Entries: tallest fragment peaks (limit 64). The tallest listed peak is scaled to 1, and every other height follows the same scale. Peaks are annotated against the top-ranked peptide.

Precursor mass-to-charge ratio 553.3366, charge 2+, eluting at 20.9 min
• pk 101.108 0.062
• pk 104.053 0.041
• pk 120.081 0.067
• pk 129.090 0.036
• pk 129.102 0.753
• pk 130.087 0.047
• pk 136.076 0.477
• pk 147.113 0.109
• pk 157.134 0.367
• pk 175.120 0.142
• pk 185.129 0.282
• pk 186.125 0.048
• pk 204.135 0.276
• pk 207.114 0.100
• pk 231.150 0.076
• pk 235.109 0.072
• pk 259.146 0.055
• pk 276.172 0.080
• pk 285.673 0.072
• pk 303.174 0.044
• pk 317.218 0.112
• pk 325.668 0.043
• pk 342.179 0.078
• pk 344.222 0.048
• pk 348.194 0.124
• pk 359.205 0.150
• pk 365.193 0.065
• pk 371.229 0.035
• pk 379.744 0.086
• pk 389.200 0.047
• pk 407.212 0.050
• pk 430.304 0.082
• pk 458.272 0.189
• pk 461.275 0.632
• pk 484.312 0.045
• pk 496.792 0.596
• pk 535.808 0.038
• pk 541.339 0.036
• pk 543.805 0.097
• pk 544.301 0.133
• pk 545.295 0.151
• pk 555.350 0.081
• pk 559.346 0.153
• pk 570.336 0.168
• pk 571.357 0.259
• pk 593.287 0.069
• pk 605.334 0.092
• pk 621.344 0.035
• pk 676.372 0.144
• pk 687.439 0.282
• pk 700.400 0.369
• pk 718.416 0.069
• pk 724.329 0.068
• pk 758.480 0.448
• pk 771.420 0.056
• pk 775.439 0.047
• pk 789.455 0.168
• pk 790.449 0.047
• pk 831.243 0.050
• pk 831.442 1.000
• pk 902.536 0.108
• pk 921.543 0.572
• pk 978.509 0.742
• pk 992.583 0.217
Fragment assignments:
147.113 y1
204.135 y2
317.218 y3
430.304 y4
559.346 y5
687.439 y6
344.222 y6^2+
758.480 y7
379.744 y7^2+
921.543 y8
461.275 y8^2+
992.583 y9
496.792 y9^2+
185.129 b2
348.194 b3
676.372 b6
789.455 b7
902.536 b8
129.102 y1-18
130.087 y1-17
186.125 y2-18
541.339 y5-18
371.229 y7-17^2+
157.134 a2
207.114 internal-AY-28
235.109 internal-AY
484.312 internal-KEIL
101.108 K immonium
136.076 Y immonium
Possible sequences:
* LAYAKEILGK, probability 0.99
Error: +3.9 ppm
Intensity explained: 57%
Cleavages seen: 9 of 9
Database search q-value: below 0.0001
Protein match: Large ribosomal subunit protein uL3 (rpl3, Q6LX10)
Protein positions: 172-181
Probable co-eluting peptide: KFMEIVPSR (2+, m/z 553.81): y1 175.120, b2 276.172, y3 359.205, b3 407.212, y4 458.272, y5 571.357, y6 700.400, y7 831.442, y8 978.509

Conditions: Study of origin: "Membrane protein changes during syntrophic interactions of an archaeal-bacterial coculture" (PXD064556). The study's record names Nitratidesulfovibrio vulgaris str. Hildenborough and Methanococcus maripaludis S2. Stationary-phase cells pelleted, washed, sonicated in Tris; 100 µg protein reduced, alkylated and trypsin-digested by protein aggregation capture; peptides analysed by EASY nanoLC1000 with Orbitrap Exploris 480 MS/MS, label-free. The peptides come from proteins digested with trypsin. Spectra were recorded on Orbitrap Exploris 480 using HCD fragmentation.